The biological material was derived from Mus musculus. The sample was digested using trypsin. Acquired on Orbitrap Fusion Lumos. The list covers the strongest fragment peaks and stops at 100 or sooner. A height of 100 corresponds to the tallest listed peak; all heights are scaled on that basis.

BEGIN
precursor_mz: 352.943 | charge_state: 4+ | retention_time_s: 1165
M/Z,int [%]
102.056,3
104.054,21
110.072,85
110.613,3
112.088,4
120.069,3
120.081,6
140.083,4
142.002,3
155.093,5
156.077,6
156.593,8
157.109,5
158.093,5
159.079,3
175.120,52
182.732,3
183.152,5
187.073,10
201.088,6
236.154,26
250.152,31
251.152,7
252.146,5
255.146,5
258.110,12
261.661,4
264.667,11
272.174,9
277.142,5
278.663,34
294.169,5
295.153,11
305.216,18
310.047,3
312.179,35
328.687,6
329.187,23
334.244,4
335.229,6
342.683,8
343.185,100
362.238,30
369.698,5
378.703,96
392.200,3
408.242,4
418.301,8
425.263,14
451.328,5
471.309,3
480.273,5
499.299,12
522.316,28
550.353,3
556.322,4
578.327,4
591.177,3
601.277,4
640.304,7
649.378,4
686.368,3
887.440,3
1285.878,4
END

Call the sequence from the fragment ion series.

The precursor's neutral mass is 1407.743 Da, given m/z 352.943 and charge 4+.

The y series is read from the C-terminus and starts from water plus a proton (19.018):
y1 175.120: +156.102 = R
y2 312.179: +137.059 = H
y3 425.263: +113.084 = L/I
y4 522.316: +97.053 = P
Taking the last y ion from MH+ leaves 886.43 = residues left unassigned

b series, read from the N-terminus, beginning at a proton (1.007):
b1 362.238: +361.231 = G with the terminal +304.21
b2 499.299: +137.061 = H
b3 556.322: +57.023 = G
b(n) 887.440: +331.118 = residues left unassigned

These singly charged ions give only part of the sequence: [+304.2071]-GHG{331.118}PLHR. Read L as L or I.

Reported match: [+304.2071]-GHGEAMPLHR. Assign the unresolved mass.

331.118 = EAM (calculated 331.120)
Whole peptide: calculated 1407.737 Da, measured 1407.743.

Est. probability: 99%
Explained peaks: 343.185 = b4++; 378.703 = b5++; 110.072 = imm(H); 175.120 = y1; 312.179 = y2; 278.663 = b3++; 250.152 = b2++; 362.238 = b1; 522.316 = y4; 104.054 = imm(M); 305.216 = whole tag; 425.263 = y3; 499.299 = b2; 258.110 = internal GEA; 295.153 = y2-NH3; 187.073 = internal GE; 156.593 = y2++; 251.152 = internal LH; 201.088 = internal EA; 369.698 = b5-H2O++; 158.093 = y1-NH3; 294.169 = y2-H2O; 157.109 = y1-H2O; 408.242 = y3-NH3; 112.088 = imm(R-NH3); 334.244 = a1; 556.322 = b3; 261.661 = y4++; 159.079 = internal GE-CO; 102.056 = imm(E); 887.440 = b6